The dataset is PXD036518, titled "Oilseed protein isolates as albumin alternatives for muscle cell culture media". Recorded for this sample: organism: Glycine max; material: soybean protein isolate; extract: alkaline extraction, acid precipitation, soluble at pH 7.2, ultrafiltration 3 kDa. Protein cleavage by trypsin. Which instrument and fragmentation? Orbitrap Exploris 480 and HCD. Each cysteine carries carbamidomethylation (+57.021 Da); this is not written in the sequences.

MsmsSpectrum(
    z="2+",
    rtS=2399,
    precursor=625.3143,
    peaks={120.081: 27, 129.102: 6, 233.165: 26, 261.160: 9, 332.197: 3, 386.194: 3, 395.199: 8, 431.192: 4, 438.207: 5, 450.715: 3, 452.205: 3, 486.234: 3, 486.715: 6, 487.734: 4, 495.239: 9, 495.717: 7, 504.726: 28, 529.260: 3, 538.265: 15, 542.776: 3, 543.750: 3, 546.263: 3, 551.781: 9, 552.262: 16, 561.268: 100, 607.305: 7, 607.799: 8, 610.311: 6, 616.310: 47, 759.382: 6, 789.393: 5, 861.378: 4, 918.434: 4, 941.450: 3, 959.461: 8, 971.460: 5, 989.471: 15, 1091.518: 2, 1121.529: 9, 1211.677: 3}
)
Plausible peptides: not identified
Neutral mass: 1248.614 Da